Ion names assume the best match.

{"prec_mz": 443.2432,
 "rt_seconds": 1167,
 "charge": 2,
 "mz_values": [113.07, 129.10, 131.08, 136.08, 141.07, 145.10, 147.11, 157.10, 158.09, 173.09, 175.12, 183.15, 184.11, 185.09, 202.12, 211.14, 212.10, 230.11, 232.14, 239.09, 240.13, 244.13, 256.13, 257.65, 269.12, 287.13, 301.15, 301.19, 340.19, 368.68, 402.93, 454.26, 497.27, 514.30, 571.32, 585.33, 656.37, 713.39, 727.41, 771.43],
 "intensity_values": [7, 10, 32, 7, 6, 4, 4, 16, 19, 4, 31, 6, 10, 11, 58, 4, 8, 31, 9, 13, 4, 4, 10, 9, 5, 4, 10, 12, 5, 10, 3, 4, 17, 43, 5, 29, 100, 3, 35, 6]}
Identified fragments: y1 (175.12), y4 (514.30), y4 2+ (257.65), y5 (585.33), y6 (656.37), y7 (727.41), b2 (230.11), b3 (301.15), y1-NH3 (158.09), y2-NH3 (287.13), y4-NH3 (497.27), b2-H2O (212.10), a1 (131.08), a2 (202.12), internal PI-CO (183.15), internal PI (211.14), internal AAP (240.13), internal PIE (340.19)
Peptide: (cam)-TAAAPIER [85%]
Mods: carbamidomethylation on the N-terminus
Precursor mass error: +0.3 ppm
Matched intensity: 73%
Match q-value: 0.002
Order not fixed by the main ion series: P5-E7

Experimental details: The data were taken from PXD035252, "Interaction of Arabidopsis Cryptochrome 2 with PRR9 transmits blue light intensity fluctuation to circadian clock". The sample analysed here came from Arabidopsis thaliana. Sample conditions: genotype: PRR9:PRR9-GFP transgenic; material: seedlings; treatment: blue light 40 µmol m-2 s-1; time: 5 h blue light from ZT0 (ZT5); medium: MS medium with 3% sucrose; extract: GFP-Trap immunoprecipitation of PRR9-GFP, on-bead trypsin digest. Protease: trypsin. Instrument = Orbitrap Fusion Lumos; fragmentation = HCD.